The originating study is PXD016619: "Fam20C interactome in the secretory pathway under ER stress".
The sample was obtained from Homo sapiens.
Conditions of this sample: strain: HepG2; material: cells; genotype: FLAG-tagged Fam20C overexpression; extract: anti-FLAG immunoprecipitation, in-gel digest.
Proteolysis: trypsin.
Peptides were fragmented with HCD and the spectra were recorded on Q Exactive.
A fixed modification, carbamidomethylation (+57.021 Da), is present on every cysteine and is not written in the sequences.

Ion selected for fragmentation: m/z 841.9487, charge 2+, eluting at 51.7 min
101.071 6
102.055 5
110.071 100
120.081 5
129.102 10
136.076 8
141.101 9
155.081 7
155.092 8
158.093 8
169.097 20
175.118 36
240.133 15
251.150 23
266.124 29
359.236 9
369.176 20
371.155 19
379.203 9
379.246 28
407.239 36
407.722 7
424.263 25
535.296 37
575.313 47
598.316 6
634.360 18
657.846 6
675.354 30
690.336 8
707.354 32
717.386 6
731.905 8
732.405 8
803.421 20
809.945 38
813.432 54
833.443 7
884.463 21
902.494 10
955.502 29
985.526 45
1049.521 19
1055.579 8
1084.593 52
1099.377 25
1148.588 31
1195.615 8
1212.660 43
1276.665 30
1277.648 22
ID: GVLHQVM(+15.99)VLDSEALR
Chance of being right: 99%
Not ruled out: none close
Modified residues: oxidation on M7; Elemental formula: C72H123N21O23S; Precursor error: +0.4 ppm; Share of listed intensity explained: 76%; Bonds covered: 12 of 14; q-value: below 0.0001; Taxon: Homo sapiens
What each peak is:
110.071: imm(H)
813.432: y14^2
1084.593: y10-64
575.313: y5
985.526: y9-64
1212.660: y11-64
809.945: precursor-64^2
535.296: b5
175.118: y1
407.239: b4
707.354: y12^2
1148.588: y10
675.354: y12-64^2
1276.665: y11
266.124: internal HQ
379.246: a4
251.150: internal LH
884.463: y8-18
803.421: y7
1049.521: y9
634.360: b6
129.102: a2
902.494: y8
359.236: y3
1195.615: b11
690.336: y6
158.093: y1-17
833.443: precursor-17^2
598.316: b11^2
101.071: imm(Q)
102.055: imm(E)